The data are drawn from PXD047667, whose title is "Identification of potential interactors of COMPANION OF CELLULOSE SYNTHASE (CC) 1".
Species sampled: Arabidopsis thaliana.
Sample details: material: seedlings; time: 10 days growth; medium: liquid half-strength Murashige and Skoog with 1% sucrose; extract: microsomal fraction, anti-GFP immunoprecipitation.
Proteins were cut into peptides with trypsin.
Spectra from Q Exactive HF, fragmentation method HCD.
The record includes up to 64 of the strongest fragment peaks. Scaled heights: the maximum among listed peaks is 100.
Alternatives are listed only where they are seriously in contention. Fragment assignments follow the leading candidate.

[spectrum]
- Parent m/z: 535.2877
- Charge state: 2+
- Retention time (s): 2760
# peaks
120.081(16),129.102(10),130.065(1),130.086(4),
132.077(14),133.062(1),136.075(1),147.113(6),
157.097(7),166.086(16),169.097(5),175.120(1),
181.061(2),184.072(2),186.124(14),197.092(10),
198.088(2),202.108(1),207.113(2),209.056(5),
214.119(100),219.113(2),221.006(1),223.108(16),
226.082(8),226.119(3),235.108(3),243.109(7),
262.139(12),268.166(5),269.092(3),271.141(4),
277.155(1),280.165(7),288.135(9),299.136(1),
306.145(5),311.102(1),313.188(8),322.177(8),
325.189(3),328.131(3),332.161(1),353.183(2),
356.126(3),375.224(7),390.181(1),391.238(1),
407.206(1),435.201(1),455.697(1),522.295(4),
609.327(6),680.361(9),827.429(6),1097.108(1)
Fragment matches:
mz,ion
147.11,y1
262.14,y2
375.22,y3
522.30,y4
609.33,y5
680.36,y6
827.43,y7
129.10,y1-H2O
130.09,y1-NH3
226.12,b2-NH3
120.08,imm F
Match: NKFASFIDK, 99%
Mods: none | Chemical formula: C50H76N12O14 | Calculated mass: 1068.5604 Da | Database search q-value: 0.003 | Cleavage: one end was not made by the enzyme | Residues whose order the peaks leave open: N1-K2